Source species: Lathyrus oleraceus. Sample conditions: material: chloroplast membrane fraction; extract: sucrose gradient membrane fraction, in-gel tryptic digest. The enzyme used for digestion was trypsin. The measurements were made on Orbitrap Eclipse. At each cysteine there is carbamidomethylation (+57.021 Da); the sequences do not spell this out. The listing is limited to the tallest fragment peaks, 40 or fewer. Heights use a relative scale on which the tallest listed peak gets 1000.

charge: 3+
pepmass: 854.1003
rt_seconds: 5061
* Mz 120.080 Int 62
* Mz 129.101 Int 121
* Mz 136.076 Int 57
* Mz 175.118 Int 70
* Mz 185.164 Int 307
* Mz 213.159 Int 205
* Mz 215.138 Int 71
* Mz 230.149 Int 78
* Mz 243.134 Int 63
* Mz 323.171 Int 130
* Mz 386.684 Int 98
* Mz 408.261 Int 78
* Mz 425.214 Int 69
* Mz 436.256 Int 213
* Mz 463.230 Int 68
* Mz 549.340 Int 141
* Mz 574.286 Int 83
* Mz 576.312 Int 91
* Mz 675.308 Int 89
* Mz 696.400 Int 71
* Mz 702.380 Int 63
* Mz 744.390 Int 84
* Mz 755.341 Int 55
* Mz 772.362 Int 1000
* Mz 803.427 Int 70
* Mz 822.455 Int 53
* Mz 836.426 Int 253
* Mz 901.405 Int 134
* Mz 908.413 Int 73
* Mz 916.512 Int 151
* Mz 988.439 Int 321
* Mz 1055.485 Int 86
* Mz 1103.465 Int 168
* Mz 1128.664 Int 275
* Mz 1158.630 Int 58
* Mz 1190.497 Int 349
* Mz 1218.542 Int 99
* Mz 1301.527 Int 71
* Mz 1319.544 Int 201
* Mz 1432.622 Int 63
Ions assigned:
mz,ion
175.118,y1
425.214,y3
675.308,y5
772.362,y6
386.684,y6(2+)
901.405,y7
988.439,y8
1103.465,y9
1190.497,y10
1319.544,y11
1432.622,y12
213.159,b2
1128.664,b10
755.341,y6-NH3
1301.527,y11-H2O
185.164,a2
215.138,LT internal
230.149,TK internal
243.134,LE internal
574.286,PFSLE internal
120.080,imm. F
136.076,imm. Y
Proposed sequence: IVLTKPFSLEIESDSEPSYSYR - firm, 99%
Calculated monoisotopic mass: 2559.2745 Da
Precursor mass error: +1.8 ppm
Bonds covered: 11 of 21
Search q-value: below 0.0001
Taxon: Pisum sativum
Observed mass: 2559.279 Da